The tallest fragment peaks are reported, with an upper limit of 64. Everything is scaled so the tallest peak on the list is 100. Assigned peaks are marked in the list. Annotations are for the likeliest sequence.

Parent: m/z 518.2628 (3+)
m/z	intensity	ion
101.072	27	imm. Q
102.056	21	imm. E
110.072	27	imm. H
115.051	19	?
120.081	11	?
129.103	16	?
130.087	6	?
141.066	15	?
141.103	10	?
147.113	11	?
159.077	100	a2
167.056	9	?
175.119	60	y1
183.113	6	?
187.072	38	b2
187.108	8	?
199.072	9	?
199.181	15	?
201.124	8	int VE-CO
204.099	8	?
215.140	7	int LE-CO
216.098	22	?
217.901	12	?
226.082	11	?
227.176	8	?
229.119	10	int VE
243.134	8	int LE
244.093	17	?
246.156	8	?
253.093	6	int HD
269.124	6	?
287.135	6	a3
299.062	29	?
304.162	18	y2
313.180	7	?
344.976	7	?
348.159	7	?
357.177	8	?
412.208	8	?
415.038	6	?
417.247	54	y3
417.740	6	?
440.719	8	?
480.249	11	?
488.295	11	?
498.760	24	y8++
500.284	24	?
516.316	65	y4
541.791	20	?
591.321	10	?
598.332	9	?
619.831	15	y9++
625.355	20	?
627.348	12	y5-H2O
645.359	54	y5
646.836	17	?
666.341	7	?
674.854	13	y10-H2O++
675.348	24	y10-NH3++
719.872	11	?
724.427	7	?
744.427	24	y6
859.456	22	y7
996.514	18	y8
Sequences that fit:
  DAQK(gg)HDVEVLER [confident, 99%]
Chemical formula: C64H105N21O24; Calculated mass: 1551.7641 Da; Precursor error: +1.6 ppm; Explained intensity: 59%; Bonds covered: 10 of 11; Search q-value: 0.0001; Protein: Aspartate beta-hydroxylase domain-containing protein 2 (ASPHD2, Q6ICH7); Residues: 182-193; Protein's organism: Homo sapiens; Measured neutral mass: 1551.767 Da; Order taken from the database: D1-A2

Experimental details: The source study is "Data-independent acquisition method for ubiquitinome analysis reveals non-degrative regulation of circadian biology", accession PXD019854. Organism(s): Homo sapiens. The sample: strain: U2OS; material: cells; treatment: MG132 (proteasome inhibitor); dose: 10 µM; time: 4 h; medium: DMEM with 10% fetal bovine serum; extract: diGly (K-ε-GG) antibody enrichment; fraction: pool P2. Enzyme: trypsin. Instrument: Q Exactive (fragmentation by HCD).